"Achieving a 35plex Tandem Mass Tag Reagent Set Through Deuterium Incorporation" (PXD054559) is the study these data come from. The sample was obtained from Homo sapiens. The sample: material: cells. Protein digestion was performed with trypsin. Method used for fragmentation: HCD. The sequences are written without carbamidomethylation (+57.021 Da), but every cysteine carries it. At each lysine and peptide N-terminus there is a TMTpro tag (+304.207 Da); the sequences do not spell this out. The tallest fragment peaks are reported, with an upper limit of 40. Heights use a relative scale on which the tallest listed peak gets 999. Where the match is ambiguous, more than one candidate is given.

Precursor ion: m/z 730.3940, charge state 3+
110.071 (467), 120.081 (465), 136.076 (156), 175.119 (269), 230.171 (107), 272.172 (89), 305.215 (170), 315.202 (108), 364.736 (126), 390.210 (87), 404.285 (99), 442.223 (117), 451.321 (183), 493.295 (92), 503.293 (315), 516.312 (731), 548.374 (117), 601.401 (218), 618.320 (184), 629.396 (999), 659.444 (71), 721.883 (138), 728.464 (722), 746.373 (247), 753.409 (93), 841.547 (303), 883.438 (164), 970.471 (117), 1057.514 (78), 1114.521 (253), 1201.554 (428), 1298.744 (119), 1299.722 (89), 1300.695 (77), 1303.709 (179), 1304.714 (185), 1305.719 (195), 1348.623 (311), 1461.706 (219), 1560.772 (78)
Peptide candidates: {"PNIVLFSGSSHQDLSQR": "99%"}
Formula: C89[13C]7H154N26[15N]2O30; Mass error: +1.8 ppm; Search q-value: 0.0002; Organism: Homo sapiens; Neutral mass: 2188.160 Da; Residues whose order the peaks leave open: P1-N2, G8-S9, S15-Q16
Fragment annotation:
110.071 467 Imm-H
120.081 465 Imm-F
136.076 156 ?
175.119 269 y1+
230.171 107 ?
272.172 89 ?
305.215 170 intact tag
315.202 108 ?
364.736 126 ?
390.210 87 y3+
404.285 99 ?
442.223 117 y7++
451.321 183 ?
493.295 92 ?
503.293 315 y4+
516.312 731 b2+
548.374 117 ?
601.401 218 a3+
618.320 184 y5+
629.396 999 b3+
659.444 71 ?
721.883 138 ?
728.464 722 b4+
746.373 247 y6+
753.409 93 ?
841.547 303 b5+
883.438 164 y7+
970.471 117 y8+
1057.514 78 ?
1114.521 253 y10+
1201.554 428 y11+
1298.744 119 ?
1299.722 89 ?
1300.695 77 ?
1303.709 179 ?
1304.714 185 ?
1305.719 195 ?
1348.623 311 y12+
1461.706 219 y13+
1560.772 78 y14+